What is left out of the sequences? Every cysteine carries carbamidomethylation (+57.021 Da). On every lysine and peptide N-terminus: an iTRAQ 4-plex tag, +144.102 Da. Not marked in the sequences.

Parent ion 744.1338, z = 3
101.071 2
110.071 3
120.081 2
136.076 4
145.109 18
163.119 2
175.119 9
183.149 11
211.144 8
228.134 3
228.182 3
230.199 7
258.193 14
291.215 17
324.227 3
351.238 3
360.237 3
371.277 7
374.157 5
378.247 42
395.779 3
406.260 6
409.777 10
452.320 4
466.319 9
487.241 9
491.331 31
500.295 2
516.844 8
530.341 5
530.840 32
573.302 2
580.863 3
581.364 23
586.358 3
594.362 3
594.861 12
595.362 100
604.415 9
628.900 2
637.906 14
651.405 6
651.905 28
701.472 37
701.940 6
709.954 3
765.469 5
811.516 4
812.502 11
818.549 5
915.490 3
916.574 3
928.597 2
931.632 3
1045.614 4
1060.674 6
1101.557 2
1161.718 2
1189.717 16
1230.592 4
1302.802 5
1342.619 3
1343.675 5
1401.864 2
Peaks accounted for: 291.215 y1 +K, 378.247 y2 +S, 491.331 y3 +I, 604.415 y4 +I, 701.472 y5 +P, 351.238 y5²⁺, 928.597 y7 +VQ, 818.549 b3 +KKE, 409.777 b3²⁺, 931.632 b4 +L, 466.319 b4²⁺, 1060.674 b5 +E, 530.840 b5²⁺, 1189.717 b6 +E, 595.362 b6²⁺, 1302.802 b7 +I, 651.905 b7²⁺, 1401.864 b8 +V, 765.469 b9²⁺ +Q, 360.237 y2-H2O, 811.516 y6-H2O, 812.502 y6-NH3, 406.260 y6-H2O²⁺, 586.358 b6-H2O²⁺, 1161.718 a6, 183.149 int(PI-CO), 211.144 int(PI), 228.134 int(VQ), 324.227 int(PII), 101.071 immonium Q, 145.109 whole tag
Likeliest peptide: KKELEEIVQPIISK
ID confidence: 0.99
PTMs: only the fixed ones; Chemical formula: C91[13C]12H180N22[15N]4O27; Calculated mass: 2229.3795 Da; Intensity explained: 70%; Backbone bonds with an ion: 11 of 13; Observed mass: 2229.380 Da; Order not shown by the fragments: K1-E3

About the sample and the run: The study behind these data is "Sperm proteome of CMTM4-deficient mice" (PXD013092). Species sampled: Mus musculus. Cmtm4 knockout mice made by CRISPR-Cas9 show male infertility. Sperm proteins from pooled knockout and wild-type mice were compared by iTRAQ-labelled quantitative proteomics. The sample: material: sperm; itraq mix: Cmtm4 knockout and wild type. Peptides were generated by digestion with trypsin. Note that the instrument was Q Exactive.